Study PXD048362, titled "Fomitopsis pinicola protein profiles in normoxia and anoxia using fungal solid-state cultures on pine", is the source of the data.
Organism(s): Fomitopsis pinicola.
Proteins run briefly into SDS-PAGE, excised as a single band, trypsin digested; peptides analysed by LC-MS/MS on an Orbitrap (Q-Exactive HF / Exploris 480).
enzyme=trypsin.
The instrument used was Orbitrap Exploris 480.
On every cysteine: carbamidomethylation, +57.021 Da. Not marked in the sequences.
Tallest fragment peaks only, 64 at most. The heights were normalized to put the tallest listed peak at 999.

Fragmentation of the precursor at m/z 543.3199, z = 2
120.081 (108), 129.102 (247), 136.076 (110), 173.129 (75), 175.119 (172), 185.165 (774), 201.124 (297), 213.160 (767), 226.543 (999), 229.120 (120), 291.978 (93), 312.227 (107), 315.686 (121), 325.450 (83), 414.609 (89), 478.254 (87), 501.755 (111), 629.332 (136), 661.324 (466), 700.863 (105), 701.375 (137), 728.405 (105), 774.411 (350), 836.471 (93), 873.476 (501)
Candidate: IVVIGNQSAGK
How sure: fairly confident
PTMs: none | Formula: C47H84N14O15 | Monoisotopic mass: 1084.6241 Da | Mass error: +1.1 ppm | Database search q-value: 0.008
Peak labels:
120.081 108 ?
129.102 247 y1-H2O
136.076 110 ?
173.129 75 ?
175.119 172 ?
185.165 774 a2
201.124 297 ?
213.160 767 b2
226.543 999 ?
229.120 120 ?
291.978 93 ?
312.227 107 b3
315.686 121 ?
325.450 83 ?
414.609 89 ?
478.254 87 ?
501.755 111 ?
629.332 136 ?
661.324 466 y7
700.863 105 ?
701.375 137 ?
728.405 105 ?
774.411 350 y8
836.471 93 ?
873.476 501 y9